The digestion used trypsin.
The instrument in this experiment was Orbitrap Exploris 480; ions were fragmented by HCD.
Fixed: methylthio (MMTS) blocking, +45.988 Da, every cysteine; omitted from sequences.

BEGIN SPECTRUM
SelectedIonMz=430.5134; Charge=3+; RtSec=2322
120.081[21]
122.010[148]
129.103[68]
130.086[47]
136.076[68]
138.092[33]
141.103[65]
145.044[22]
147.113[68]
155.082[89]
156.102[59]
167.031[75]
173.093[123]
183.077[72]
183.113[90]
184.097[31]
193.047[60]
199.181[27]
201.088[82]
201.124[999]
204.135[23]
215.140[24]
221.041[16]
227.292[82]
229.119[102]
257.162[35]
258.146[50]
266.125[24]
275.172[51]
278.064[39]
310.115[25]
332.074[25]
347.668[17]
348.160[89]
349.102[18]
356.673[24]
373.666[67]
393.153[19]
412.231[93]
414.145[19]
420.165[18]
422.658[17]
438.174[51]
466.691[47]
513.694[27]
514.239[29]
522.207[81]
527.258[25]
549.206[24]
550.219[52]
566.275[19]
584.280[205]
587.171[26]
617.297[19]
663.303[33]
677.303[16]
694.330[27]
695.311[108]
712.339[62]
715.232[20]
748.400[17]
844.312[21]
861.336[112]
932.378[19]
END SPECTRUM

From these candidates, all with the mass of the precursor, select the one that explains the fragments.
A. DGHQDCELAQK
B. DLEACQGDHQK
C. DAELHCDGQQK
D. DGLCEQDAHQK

B, namely DLEACQGDHQK.

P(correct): 99%
Assignments: y1 = 147.113; y2 = 275.172; y2++ = 138.092; y3 = 412.231; y4 = 527.258; y5 = 584.280; y6 = 712.339; y6++ = 356.673; y7 = 861.336; y8 = 932.378; y8++ = 466.691; b2 = 229.119; y1-H2O = 129.103; y1-NH3 = 130.086; y2-H2O = 257.162; y2-NH3 = 258.146; y5-H2O = 566.275; y6-H2O = 694.330; y6-NH3 = 695.311; y6-H2O++ = 347.668; y6-NH3++ = 348.160; y7-NH3 = 844.312; y7-NH3++ = 422.658; y9-H2O++ = 522.207; a2 = 201.124; internal EA-CO = 173.093; internal EA-H2O = 183.077; internal AC-CO = 193.047; internal EA = 201.088; internal AC = 221.041; internal HQ = 266.125; internal CQ = 278.064; internal GDH = 310.115; internal ACQ = 349.102; internal QGDH = 438.174